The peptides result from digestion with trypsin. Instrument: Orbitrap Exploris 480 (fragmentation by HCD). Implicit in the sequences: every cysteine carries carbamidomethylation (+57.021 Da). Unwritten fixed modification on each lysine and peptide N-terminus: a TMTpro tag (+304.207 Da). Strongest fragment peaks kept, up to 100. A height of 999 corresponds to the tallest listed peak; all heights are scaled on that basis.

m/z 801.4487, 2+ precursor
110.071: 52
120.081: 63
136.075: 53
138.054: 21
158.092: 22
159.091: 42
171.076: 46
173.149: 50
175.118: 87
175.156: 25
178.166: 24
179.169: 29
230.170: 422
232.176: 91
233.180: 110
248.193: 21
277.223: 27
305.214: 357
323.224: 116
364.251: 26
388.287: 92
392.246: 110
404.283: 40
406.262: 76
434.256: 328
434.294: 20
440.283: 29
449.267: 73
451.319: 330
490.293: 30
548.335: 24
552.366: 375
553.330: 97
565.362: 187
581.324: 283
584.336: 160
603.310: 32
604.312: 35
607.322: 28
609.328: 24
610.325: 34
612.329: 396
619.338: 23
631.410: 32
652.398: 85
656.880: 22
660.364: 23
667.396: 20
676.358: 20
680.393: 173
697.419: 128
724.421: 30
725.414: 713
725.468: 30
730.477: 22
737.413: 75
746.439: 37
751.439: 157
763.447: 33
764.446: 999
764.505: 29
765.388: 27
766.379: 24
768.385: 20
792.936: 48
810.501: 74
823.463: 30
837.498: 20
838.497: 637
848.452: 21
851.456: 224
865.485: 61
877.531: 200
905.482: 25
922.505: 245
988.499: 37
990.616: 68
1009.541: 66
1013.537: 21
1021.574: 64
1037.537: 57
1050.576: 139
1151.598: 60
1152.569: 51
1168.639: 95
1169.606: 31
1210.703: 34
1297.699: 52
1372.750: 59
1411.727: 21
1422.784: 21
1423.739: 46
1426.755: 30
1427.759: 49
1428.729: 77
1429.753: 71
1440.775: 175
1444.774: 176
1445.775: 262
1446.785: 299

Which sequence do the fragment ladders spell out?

The 2+ precursor ion, m/z 801.4487, has neutral mass 1600.883 Da.

Here is the y series, read from the C-terminus and starting from water plus a proton (19.018):
y1 451.319: +432.301 = K(+304.21)
y2 565.362: +114.043 = N
y3 751.439: +186.077 = W
y4 865.485: +114.046 = N
y5 922.505: +57.020 = G
y6 1021.574: +99.069 = V
y7 1168.639: +147.065 = F
Final y -> MH+: 433.25 = E with the terminal +304.21

Here is the b series, read from the N-terminus and starting from a proton (1.007):
b1 434.256: +433.249 = E with the terminal +304.21
b2 581.324: +147.068 = F
b3 680.393: +99.069 = V
b4 737.413: +57.020 = G
b5 851.456: +114.043 = N
b6 1037.537: +186.081 = W
From the last b ion up to MH+ less water: 546.34 = possibly K(+304.21) + N (order not shown)

This spectrum was matched to EFVGNWNK, which has a computed mass of 1600.886 Da.

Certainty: 0.99
Fragment ions:
* 305.214 = whole tag
* 451.319 = y1
* 434.256 = b1
* 581.324 = b2
* 922.505 = y5
* 851.456 = b5
* 565.362 = y2
* 680.393 = b3
* 751.439 = y3
* 553.330 = a2
* 1168.639 = y7
* 652.398 = a3
* 406.262 = a1
* 737.413 = b4
* 1009.541 = a6
* 1021.574 = y6
* 120.081 = F immonium
* 865.485 = y4
* 1037.537 = b6
* 792.936 = precursor-NH3^2
* 159.091 = W immonium
* 823.463 = a5
* 905.482 = y5-NH3
* 548.335 = y2-NH3
* 848.452 = y4-NH3
* 434.294 = y1-NH3
Apparently also in the isolation window: SGYLLPDTK (2+), giving b2 449.267, y2 552.366, b3 612.329, y3 667.396, b4 725.414, y4 764.446, b5 838.497, y5 877.531, y6 990.616, b7 1050.576, y8 1210.703